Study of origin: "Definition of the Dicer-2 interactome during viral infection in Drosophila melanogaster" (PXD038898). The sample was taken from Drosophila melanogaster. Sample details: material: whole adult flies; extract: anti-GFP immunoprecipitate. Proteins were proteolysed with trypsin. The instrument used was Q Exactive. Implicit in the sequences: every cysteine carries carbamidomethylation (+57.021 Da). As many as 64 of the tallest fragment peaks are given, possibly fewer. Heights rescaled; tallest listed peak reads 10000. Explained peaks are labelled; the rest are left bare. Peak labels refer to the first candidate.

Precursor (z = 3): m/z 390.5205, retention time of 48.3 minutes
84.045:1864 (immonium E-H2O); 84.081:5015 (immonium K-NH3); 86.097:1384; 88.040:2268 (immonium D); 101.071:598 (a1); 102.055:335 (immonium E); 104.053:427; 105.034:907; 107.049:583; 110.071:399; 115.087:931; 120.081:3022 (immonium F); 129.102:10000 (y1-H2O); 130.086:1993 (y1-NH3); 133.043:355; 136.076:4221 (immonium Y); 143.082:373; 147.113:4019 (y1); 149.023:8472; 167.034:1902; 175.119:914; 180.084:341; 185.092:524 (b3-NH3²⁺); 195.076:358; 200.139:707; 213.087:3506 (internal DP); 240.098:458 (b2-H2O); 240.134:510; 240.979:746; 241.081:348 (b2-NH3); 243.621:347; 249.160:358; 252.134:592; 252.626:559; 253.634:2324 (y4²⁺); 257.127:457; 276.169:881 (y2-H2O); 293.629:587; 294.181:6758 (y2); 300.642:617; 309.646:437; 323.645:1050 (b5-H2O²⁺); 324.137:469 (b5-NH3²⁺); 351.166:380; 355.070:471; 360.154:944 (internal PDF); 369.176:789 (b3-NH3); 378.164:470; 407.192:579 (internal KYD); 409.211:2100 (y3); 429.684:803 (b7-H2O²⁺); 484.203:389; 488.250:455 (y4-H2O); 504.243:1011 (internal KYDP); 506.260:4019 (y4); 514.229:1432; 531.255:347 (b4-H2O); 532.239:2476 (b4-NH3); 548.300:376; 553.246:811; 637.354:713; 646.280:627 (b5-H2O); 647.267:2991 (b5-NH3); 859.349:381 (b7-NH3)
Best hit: QEKYDPDFK
Reliability: secure
Modified residues: none; Mass error: -0.3 ppm; Backbone bonds with an ion: 4 of 8; Protein's organism: Drosophila melanogaster; Neutral mass: 1168.540 Da